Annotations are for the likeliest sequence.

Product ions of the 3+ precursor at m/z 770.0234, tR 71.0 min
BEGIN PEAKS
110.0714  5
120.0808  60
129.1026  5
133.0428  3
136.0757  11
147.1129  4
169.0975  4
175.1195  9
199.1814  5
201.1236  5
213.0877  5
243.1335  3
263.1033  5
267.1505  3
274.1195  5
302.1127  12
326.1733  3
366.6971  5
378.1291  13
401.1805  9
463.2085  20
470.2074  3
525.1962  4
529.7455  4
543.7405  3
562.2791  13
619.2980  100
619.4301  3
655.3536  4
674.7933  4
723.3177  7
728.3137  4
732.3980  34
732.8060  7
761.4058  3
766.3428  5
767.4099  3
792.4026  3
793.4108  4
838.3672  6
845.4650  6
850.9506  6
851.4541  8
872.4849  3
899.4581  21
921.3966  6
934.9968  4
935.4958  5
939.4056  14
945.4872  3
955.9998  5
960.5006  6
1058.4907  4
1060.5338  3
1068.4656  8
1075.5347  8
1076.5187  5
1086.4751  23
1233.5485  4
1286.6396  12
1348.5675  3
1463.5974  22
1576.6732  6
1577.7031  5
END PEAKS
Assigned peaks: 110.0714 [H immonium]; 120.0808 [F immonium]; 133.0428 [C(cam) immonium]; 175.1195 [y1]; 243.1335 [b2]; 263.1033 [internal-FD]; 366.6971 [y6++]; 378.1291 [internal-FDD]; 463.2085 [y3]; 470.2074 [b8++]; 525.1962 [internal-FFDD]; 529.7455 [y9-NH3++]; 543.7405 [b9++]; 562.2791 [y4]; 619.2980 [y5]; 674.7933 [b11++]; 838.3672 [b7]; 845.4650 [y7]; 921.3966 [b8-H2O]; 939.4056 [b8]; 960.5006 [y8]; 1058.4907 [y9-NH3]; 1068.4656 [b9-H2O]; 1075.5347 [y9]; 1086.4751 [b9]; 1233.5485 [b10]; 1348.5675 [b11]; 1463.5974 [b12]; 1576.6732 [b13]
Proposed peptide: LEVHDEDTFFDDLLGVC[Carbamidomethyl]QR
Assignment confidence: 0.99
Close rivals: none
Modifications: carbamidomethylation on C17
Elemental formula: C100H150N26O35S
Precursor error: +0.3 ppm
Share of listed intensity explained: 62%
Order taken from the database: L1-E2, V3-D7, C17-Q18

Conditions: The material is from Scophthalmus maximus. Conditions of this sample: material: liver lipid droplets; time: 48 hours post-injection; treatment: PBS injection (control). Cleavage enzyme: trypsin. Data were collected with HCD fragmentation on Q Exactive HF.